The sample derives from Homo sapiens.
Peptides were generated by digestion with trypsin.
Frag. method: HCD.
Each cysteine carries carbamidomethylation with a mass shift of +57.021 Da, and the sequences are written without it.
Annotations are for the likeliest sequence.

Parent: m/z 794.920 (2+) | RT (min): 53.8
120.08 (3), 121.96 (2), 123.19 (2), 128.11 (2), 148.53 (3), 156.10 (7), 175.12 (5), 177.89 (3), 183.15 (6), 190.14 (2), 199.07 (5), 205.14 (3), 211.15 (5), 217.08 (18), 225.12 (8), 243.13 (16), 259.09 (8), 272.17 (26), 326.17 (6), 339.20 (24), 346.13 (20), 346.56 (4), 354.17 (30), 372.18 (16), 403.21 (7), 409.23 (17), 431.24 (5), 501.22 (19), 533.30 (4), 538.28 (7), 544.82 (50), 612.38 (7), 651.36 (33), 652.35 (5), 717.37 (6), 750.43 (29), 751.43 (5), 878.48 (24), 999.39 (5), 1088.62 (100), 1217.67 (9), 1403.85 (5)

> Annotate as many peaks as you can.
1088.62	y9
544.82	y9^2
651.36	y5
354.17	b3-H2O
750.43	y6
272.17	y2
878.48	y7
339.20	int. PLQ
346.13	int. SEE
501.22	b4
217.08	int. SE
409.23	y3
243.13	b2
372.18	b3
1217.67	y10
259.09	int. EE
225.12	b2-H2O
156.10	b1
538.28	y4
183.15	int. PL-CO
717.37	y12^2
199.07	int. SE-H2O
211.15	int. PL
175.12	y1
128.11	a1

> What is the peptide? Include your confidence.
(+42.01)-LSEEPLQVLEHPR (secure)

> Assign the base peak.
The signal at m/z 1088.62 is annotated y9: the last 9 residues (PLQVLEHPR), charge 1+.

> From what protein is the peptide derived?
Endoplasmic reticulum aminopeptidase 1 (ERAP1, Q9NZ08), residues 115 to 127.